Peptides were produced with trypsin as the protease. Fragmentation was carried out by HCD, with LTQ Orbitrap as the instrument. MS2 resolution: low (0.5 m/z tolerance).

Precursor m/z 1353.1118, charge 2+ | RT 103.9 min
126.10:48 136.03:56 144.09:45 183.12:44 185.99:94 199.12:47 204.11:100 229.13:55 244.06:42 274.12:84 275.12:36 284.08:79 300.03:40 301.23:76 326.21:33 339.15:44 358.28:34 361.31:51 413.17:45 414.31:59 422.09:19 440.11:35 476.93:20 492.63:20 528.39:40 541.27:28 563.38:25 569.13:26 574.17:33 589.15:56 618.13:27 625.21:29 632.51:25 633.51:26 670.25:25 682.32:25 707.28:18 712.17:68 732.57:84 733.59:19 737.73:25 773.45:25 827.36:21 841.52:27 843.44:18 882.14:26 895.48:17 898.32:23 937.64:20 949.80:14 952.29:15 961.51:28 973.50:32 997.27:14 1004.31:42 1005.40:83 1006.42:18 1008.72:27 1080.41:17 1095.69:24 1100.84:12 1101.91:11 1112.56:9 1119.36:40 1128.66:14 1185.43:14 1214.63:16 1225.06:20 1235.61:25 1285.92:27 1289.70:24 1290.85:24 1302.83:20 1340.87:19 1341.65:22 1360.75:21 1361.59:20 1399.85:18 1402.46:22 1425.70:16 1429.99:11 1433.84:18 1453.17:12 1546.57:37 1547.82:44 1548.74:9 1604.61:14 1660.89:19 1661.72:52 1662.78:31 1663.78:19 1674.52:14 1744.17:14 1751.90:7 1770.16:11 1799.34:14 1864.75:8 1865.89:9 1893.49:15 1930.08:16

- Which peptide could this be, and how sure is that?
  GQDLAFPLSDDWQIDYESYTWR
How sure: near certain, 99%

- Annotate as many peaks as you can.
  {"136.03": "immonium Y", "185.99": "b2", "284.08": "b3-NH3", "301.23": "b3", "361.31": "y2", "414.31": "b4", "625.21": "y4", "632.51": "b6", "712.17": "y5", "841.52": "y6", "1004.31": "y7", "1119.36": "y8", "1214.63": "y9-H2O", "1360.75": "y10", "1361.59": "y10 isotope", "1546.57": "y11", "1661.72": "y12", "1662.78": "y12 isotope", "1864.75": "b16", "1865.89": "b16 isotope"}

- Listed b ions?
  b2, b3, b4, b6 and b16.